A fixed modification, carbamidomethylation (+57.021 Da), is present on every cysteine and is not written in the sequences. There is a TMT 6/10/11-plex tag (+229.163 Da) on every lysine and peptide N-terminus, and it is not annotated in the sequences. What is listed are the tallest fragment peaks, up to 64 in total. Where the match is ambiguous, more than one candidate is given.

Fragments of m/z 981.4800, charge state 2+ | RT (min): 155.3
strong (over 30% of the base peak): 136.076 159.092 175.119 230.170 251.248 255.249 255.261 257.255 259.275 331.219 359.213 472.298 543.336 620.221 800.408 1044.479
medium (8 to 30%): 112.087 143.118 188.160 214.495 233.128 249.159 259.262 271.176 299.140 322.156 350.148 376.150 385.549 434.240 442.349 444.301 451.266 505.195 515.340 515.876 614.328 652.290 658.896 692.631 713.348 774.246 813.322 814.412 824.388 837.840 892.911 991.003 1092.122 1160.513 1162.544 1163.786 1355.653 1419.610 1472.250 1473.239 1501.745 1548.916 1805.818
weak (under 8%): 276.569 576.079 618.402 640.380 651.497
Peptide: ELAPYDEDWYYIR
Confidence in the match: 0.99
Bonds covered: 9 of 12
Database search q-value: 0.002
What each peak is:
| m/z | ion |
|---|---|
| 112.087 | immonium R-NH3 |
| 136.076 | immonium Y |
| 159.092 | immonium W |
| 175.119 | y1 |
| 230.170 | tag ion |
| 271.176 | y2-NH3 |
| 322.156 | internal WY-CO |
| 331.219 | a1 |
| 350.148 | internal WY |
| 359.213 | b1 |
| 376.150 | internal PYD |
| 434.240 | y3-NH3 |
| 444.301 | a2 |
| 451.266 | y3 |
| 472.298 | b2 |
| 505.195 | internal PYDE |
| 515.340 | a3 |
| 543.336 | b3 |
| 614.328 | y4 |
| 620.221 | internal PYDED |
| 640.380 | b4 |
| 800.408 | y5 |
| 1044.479 | y7 |
| 1162.544 | b8 |
| 1419.610 | y10 |

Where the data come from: In terms of species, the sample is from Mytilus galloprovincialis. The proteins had been digested by trypsin. The peptides were measured on LTQ Orbitrap Elite.